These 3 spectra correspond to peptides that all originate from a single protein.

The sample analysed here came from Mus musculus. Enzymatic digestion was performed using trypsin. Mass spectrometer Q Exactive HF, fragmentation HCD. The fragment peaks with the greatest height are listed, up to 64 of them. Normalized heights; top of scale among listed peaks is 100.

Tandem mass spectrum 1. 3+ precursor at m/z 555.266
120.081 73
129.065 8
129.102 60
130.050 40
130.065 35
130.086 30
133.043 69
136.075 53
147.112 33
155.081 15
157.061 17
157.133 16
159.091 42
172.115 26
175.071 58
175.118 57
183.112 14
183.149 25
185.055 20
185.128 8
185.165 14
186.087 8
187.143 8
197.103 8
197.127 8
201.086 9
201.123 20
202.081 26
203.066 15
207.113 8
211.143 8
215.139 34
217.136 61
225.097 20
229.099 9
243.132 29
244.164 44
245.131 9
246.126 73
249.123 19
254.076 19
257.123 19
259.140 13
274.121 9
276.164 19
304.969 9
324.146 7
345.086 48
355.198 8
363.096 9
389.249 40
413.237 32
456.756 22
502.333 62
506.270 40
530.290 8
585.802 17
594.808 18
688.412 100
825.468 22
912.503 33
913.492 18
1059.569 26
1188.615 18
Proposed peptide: DSC(cam)IEFSHWIITR
Assignment confidence: secure, 99%
Next best: none
Fragment assignments: 120.081 = F immonium | 133.043 = C(cam) immonium | 159.091 = W immonium | 175.071 = a2 | 175.118 = y1 | 185.055 = b2-H2O | 187.143 = int(IT-CO) | 197.103 = int(SH-CO) | 197.127 = int(IT-H2O) | 203.066 = b2 | 215.139 = int(IT) | 225.097 = int(SH) | 243.132 = int(IE) | 246.126 = int(C(cam)I-CO) | 259.140 = y2-NH3 | 274.121 = int(C(cam)I) | 276.164 = y2 | 324.146 = int(HW) | 345.086 = b3-H2O | 363.096 = b3 | 389.249 = y3 | 413.237 = y6²⁺ | 456.756 = y7²⁺ | 502.333 = y4 | 530.290 = y8²⁺ | 585.802 = y9-H2O²⁺ | 594.808 = y9²⁺ | 688.412 = y5 | 825.468 = y6 | 912.503 = y7 | 1059.569 = y8 | 1188.615 = y9

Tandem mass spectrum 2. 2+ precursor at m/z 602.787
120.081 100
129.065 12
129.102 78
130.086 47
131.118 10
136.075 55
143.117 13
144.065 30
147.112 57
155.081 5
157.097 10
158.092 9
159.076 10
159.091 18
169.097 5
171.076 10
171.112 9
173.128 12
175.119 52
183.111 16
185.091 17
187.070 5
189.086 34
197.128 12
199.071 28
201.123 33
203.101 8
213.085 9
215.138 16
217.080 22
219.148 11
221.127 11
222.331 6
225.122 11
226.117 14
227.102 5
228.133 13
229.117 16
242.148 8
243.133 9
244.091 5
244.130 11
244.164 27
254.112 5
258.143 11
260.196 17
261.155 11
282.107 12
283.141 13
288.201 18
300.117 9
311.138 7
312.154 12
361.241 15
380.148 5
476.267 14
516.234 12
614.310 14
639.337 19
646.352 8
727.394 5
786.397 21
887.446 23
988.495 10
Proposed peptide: DTTTFYDTLK
Assignment confidence: secure, 99%
Next best: none
Fragment assignments: 120.081 = F immonium | 129.102 = y1-H2O | 130.086 = y1-NH3 | 136.075 = Y immonium | 147.112 = y1 | 185.091 = int(TT-H2O) | 189.086 = a2 | 197.128 = int(TL-H2O) | 199.071 = b2-H2O | 203.101 = int(TT) | 215.138 = int(TL) | 217.080 = b2 | 260.196 = y2 | 283.141 = int(FY-CO) | 300.117 = b3-H2O | 311.138 = int(FY) | 361.241 = y3 | 476.267 = y4 | 639.337 = y5 | 786.397 = y6 | 887.446 = y7 | 988.495 = y8

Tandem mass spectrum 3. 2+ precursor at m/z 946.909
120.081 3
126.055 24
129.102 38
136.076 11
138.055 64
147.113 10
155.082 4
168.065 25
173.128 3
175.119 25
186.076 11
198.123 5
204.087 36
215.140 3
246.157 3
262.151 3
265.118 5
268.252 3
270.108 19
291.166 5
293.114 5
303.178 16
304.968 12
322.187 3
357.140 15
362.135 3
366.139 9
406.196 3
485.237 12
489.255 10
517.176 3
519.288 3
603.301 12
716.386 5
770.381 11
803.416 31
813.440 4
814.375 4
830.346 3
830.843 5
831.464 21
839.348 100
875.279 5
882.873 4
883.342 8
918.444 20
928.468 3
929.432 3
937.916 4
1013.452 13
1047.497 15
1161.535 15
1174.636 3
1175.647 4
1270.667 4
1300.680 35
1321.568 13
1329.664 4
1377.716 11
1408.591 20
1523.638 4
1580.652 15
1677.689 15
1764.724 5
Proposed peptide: KSPGDSC(cam)NEDSLNWGAR
Assignment confidence: secure, 99%
Next best: none
Fragment assignments: 155.082 = int(PG) | 175.119 = y1 | 198.123 = b2-H2O | 246.157 = y2 | 270.108 = int(PGD) | 303.178 = y3 | 357.140 = int(SPGD) | 485.237 = b5 | 489.255 = y4 | 517.176 = int(PGDSC(cam)) | 603.301 = y5 | 716.386 = y6 | 803.416 = y7 | 830.346 = y15-H2O²⁺ | 830.843 = y15-NH3²⁺ | 839.348 = y15²⁺ | 882.873 = y16²⁺ | 918.444 = y8 | 937.916 = parent-H2O²⁺ | 1047.497 = y9 | 1161.535 = y10 | 1321.568 = y11 | 1408.591 = y12 | 1523.638 = y13 | 1580.652 = y14 | 1677.689 = y15 | 1764.724 = y16

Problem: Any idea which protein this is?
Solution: Serine/threonine-protein kinase ATR (Atr, Q9JKK8).